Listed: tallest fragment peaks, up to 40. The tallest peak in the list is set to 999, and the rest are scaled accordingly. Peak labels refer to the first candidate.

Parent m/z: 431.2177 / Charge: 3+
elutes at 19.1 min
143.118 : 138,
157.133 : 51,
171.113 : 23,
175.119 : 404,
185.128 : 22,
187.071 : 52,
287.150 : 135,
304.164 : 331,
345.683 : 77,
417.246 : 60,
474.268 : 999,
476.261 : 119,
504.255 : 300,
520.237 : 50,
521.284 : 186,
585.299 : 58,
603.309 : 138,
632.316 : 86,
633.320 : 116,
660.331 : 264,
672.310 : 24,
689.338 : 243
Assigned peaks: 175.119 y1 +R; 304.164 y2 +E; 417.246 y3 +L; 474.268 y4 +G; 603.309 y5 +E; 660.331 y6 +G; 504.255 b4; 632.316 b5 +Q; 689.338 b6 +G; 585.299 y5-H2O; 287.150 b2-NH3; 672.310 b6-NH3; 476.261 a4; 143.118 GL-CO internal; 171.113 GL internal; 187.071 GE internal
Possible identities:
1) FRAEQGEGLER (high, 99%)
Mods: none
Elemental formula: C54H86N18O19
Calculated monoisotopic mass: 1290.6317 Da
Precursor mass error: -0.3 ppm
Share of listed intensity explained: 87%
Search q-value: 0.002
Order not shown by the fragments: F1-E4

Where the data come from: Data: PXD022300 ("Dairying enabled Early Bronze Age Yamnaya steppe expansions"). Recorded for this sample: organism: Homo sapiens; material: dental calculus (ancient). Proteins were digested with trypsin. MS used: Q Exactive HF.